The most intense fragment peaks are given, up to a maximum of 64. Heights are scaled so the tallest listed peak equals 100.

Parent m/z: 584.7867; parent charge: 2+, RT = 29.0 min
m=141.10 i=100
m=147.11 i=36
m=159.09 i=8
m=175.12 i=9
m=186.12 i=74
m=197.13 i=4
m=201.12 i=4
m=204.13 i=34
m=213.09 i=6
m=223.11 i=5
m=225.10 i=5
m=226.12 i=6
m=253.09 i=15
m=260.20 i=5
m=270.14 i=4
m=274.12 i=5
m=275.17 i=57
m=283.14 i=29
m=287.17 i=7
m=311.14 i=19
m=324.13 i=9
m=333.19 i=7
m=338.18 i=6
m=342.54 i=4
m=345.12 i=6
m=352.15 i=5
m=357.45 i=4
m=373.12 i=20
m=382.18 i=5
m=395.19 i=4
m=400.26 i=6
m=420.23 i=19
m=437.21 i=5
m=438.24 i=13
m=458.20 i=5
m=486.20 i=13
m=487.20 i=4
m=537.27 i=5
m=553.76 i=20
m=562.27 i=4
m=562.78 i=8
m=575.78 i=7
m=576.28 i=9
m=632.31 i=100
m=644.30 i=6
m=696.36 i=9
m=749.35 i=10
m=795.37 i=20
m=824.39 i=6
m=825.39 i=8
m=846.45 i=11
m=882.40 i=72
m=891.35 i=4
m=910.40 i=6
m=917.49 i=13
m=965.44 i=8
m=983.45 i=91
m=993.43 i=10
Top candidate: (+57.02)-KTSYPDC(+57.02)IK (55%); K(+57.02)TSYPDC(+57.02)IK (35%)
Neutral mass: 1167.559 Da
Annotated peaks (top candidate):
632.31 y5
983.45 y8
186.12 b1
882.40 y7
147.11 y1
795.37 y6
373.12 int. PDC(+57.02)
420.23 y3
486.20 int. PDC(+57.02)I
749.35 b6
576.28 prec-H2O²⁺ 13C
965.44 y8-H2O
575.78 prec-H2O²⁺
287.17 b2
213.09 int. PD
260.20 y2
274.12 int. C(+57.02)I
352.15 int. TSY
537.27 b4
270.14 b2-NH3

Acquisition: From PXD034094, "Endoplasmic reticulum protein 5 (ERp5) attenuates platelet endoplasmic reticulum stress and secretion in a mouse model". Organism(s): Mus musculus. Sample conditions: genotype: wild type; material: platelet releasate; treatment: thrombin 0.5 U/ml; time: 5 min; sex: male. Cleaved with trypsin. The measurements used Q Exactive HF as the mass spectrometer and HCD for fragmentation.